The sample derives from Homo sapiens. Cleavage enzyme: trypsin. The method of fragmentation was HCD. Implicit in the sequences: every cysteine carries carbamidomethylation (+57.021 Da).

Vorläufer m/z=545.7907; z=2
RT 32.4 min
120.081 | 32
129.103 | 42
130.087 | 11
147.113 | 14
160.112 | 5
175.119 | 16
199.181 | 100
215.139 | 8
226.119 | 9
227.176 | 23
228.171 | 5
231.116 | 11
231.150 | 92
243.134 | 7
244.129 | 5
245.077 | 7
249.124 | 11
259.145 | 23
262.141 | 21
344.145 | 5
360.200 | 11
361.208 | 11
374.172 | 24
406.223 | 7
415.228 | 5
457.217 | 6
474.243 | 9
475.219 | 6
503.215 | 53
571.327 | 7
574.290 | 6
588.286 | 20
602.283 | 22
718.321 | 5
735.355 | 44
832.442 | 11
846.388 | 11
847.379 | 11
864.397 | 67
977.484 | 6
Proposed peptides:
1) LIEFNNGQR	very likely, 90%
Molecular formula: C47H75N15O15
Theoretical neutral mass: 1089.5567 Da
Share of listed intensity explained: 47%
Backbone bonds with an ion: 7 of 8
Source protein: Centrosomal P4.1-associated protein (CPAP, Q9HC77)
Location: 1280-1288
Species: Homo sapiens
Order taken from the database: G7-Q8
Peak identities: y1 +R at 175.12, y3 +GQ at 360.20, y4 +N at 474.24, y5 +N at 588.29, y6 +F at 735.36, y7 +E at 864.40, y8 +I at 977.48, b2 +LI at 227.18, y4-NH3 at 457.22, y7-H2O at 846.39, y7-NH3 at 847.38, a2 at 199.18, internal IE-CO at 215.14, internal IE at 243.13, imm F at 120.08